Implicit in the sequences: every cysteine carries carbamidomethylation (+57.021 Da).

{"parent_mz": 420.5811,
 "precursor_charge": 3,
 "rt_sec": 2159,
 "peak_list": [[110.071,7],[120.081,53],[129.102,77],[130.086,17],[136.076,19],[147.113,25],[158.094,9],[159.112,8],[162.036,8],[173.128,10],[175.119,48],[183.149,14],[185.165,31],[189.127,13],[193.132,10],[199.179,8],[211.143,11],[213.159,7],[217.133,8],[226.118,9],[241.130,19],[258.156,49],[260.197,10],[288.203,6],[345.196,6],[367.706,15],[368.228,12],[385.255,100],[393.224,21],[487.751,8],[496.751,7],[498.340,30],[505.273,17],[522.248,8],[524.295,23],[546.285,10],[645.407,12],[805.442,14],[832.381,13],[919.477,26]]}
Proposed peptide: LVKNCFLPLR (very high, 99%)
Monoisotopic mass: 1258.7220 Da; Error: -0.4 ppm; Precursor neutral mass: 1258.721 Da; Order not shown by the fragments: L1-V2
Assignments: 120.081 [Imm-F] | 158.094 [y1-NH3] | 175.119 [y1] | 183.149 [int(LP-CO)] | 185.165 [a2] | 193.132 [y3++] | 211.143 [int(LP)] | 213.159 [b2] | 288.203 [y2] | 368.228 [y3-NH3] | 385.255 [y3] | 498.340 [y4] | 524.295 [y8++] | 645.407 [y5] | 805.442 [y6] | 919.477 [y7]

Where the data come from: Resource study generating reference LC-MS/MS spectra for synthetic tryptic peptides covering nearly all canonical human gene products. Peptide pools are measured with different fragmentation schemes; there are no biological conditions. Sample conditions: run type: standard. The experiment used HCD for fragmentation. These are synthetic peptides, not a digest.